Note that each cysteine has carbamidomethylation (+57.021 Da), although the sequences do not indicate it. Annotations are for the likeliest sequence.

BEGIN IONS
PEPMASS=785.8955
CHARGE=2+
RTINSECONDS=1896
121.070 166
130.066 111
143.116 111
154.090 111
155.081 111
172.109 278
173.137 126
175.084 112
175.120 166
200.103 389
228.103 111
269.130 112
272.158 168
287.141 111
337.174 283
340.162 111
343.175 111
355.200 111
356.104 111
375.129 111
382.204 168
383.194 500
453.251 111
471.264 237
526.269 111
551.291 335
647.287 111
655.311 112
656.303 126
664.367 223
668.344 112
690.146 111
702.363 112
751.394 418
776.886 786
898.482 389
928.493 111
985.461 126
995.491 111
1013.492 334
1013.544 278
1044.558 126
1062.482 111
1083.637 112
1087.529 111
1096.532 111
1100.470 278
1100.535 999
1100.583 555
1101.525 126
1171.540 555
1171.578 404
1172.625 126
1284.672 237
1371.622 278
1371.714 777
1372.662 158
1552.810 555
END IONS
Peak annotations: 175.120 y1; 551.291 y4; 664.367 y5; 898.482 y7; 1013.492 y8; 1100.535 y9; 1171.578 y10; 1284.672 y11; 1371.714 y12; 200.103 b2; 287.141 b3; 471.264 b5; 995.491 y8-H2O; 382.204 b4-H2O; 383.194 b4-NH3; 453.251 b5-H2O; 655.311 b7-H2O; 172.109 a2; 776.886 precursor-H2O 2+
Peptide call: QASLASDFSLTQFR 0.99
Elemental formula: C69H107N19O23; Calculated monoisotopic mass: 1569.7787 Da; Precursor error: -1.4 ppm; Matched intensity: 49%; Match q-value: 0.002; Observed mass: 1569.776 Da; Residues the ladder does not order: Q1-A2, F8-S9, T11-F13

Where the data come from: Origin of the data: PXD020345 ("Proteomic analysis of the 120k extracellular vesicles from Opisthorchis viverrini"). The sample material stems from Opisthorchis viverrini. Conditions of this sample: material: 120k extracellular vesicles from adult worm excretory/secretory products; medium: RPMI 1640 with 1% glucose; fraction: gel slice 1. Peptides were produced with trypsin as the protease. Data were collected on TripleTOF 6600.